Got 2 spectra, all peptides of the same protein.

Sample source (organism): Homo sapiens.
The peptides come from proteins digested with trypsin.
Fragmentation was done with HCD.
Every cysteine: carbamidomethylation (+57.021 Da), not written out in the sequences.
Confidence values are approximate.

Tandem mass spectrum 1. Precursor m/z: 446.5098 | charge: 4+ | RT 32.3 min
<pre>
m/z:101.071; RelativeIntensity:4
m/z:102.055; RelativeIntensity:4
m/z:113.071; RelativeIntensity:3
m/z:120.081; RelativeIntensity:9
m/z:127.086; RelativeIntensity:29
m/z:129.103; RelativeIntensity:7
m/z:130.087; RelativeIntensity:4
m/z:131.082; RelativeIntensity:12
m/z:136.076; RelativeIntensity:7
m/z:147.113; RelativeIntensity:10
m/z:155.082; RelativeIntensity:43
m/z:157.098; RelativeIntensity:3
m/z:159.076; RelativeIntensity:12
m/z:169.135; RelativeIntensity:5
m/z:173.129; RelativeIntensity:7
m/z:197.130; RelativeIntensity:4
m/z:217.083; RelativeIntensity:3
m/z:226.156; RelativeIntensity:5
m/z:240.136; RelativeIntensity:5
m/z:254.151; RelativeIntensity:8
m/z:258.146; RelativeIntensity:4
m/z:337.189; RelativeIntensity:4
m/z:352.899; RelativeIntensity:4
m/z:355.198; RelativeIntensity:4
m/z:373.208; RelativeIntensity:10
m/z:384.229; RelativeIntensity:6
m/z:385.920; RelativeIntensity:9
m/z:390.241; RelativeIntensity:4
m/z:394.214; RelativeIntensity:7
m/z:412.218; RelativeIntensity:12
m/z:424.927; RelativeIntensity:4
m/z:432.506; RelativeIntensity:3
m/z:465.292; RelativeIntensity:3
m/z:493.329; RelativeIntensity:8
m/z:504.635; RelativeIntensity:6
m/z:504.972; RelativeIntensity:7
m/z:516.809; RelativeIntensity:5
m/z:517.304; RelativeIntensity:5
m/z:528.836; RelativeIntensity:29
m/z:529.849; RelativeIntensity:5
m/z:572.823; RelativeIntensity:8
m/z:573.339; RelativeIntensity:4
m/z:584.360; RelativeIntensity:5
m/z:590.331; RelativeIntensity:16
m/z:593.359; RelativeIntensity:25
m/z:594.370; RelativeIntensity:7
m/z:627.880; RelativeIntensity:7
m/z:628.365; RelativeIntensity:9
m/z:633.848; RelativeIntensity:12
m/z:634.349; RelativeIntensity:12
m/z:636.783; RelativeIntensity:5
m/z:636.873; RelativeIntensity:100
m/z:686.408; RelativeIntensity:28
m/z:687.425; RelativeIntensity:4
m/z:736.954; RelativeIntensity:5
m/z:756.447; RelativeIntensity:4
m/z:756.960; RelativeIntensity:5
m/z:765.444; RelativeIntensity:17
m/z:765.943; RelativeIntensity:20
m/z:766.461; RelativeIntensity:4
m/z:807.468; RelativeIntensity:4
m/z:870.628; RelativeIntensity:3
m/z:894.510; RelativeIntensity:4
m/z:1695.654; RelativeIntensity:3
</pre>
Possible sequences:
1) GPVGTVSEAQLARRLTK | firm, 99%
Fragment ions: y1 (147.113); y9(2+) (528.836); y10(2+) (593.359); y11(2+) (636.873); y12(2+) (686.408); y14(2+) (765.444); b2 (155.082); b3 (254.151); b5 (412.218); b13(2+) (633.848); y1-18 (129.103); y1-17 (130.087); y11-17(2+) (628.365); b5-18 (394.214); a2 (127.086); a3 (226.156); int. GT-28 (131.082); int. VG (157.098); int. GT (159.076); int. PV-28 (169.135); int. PV (197.130); int. SE (217.083); int. VGT-18 (240.136); int. VGT (258.146); int. PVGT (355.198); immonium Q (101.071); immonium E (102.055); b13(2+) iso1 (634.349); y14(2+) iso1 (765.943)

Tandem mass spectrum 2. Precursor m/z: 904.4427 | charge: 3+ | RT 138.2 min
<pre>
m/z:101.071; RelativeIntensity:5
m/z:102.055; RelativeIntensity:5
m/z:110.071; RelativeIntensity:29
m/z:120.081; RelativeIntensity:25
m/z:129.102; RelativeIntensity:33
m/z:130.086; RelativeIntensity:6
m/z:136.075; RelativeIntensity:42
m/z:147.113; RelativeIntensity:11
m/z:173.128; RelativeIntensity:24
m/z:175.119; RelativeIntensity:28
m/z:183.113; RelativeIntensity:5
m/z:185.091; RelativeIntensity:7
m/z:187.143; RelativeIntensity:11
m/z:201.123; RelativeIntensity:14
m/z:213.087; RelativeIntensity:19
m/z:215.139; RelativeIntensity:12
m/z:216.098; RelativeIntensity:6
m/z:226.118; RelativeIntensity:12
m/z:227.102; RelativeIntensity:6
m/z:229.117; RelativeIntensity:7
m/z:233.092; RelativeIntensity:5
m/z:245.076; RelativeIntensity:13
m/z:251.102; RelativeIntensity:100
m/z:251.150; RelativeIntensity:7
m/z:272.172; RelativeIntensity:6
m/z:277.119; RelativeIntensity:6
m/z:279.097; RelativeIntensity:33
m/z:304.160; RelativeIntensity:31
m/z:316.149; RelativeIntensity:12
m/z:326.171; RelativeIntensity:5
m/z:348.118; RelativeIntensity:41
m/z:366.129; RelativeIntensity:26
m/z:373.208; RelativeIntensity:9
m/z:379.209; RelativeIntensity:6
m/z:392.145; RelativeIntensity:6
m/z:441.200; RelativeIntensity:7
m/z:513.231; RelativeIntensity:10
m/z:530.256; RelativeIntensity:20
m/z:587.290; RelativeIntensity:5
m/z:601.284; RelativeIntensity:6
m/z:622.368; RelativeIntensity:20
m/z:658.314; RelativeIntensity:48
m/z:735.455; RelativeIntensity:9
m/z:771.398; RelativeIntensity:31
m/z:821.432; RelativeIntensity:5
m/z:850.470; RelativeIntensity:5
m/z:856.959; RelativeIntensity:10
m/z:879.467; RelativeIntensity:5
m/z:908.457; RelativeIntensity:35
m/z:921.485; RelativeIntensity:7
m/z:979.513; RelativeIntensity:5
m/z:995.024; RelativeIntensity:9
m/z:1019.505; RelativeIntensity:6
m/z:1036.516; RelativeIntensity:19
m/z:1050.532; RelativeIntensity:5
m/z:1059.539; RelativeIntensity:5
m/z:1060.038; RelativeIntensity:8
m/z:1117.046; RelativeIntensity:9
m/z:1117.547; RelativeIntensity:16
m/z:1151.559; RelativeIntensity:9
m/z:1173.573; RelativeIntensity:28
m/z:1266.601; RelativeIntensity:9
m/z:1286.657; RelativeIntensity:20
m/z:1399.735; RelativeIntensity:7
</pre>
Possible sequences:
1) DYSLDEFEANKILHQHLGAPEER | firm, 99%
Fragment ions: y1 (175.119); y2 (304.160); y4 (530.256); y6 (658.314); y7 (771.398); y8 (908.457); y9 (1036.516); y10 (1173.573); y10(2+) (587.290); y11 (1286.657); y12 (1399.735); y15(2+) (856.959); y16(2+) (921.485); y17(2+) (995.024); y18(2+) (1059.539); y19(2+) (1117.046); b2 (279.097); b3 (366.129); y4-17 (513.231); y18-18(2+) (1050.532); b3-18 (348.118); a2 (251.102); int. SL-28 (173.128); int. SL-18 (183.113); int. SL (201.123); int. GAP (226.118); int. PE (227.102); int. LD (229.117); int. DE (245.076); int. LH (251.150); int. EF (277.119); int. SLD (316.149); int. LHQ (379.209); int. DEF (392.145); immonium Q (101.071); immonium E (102.055); immonium H (110.071); immonium F (120.081); immonium Y (136.075); y18(2+) iso1 (1060.038); y19(2+) iso1 (1117.547)
Probably mixed in: FAPDIDGDEDLPGPPVR/2 at m/z 905.44, with y6 (622.368); y8 (850.470); y9 (979.513); y11 (1151.559); y12 (1266.601)

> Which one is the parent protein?
Myoferlin (MYOF, Q9NZM1).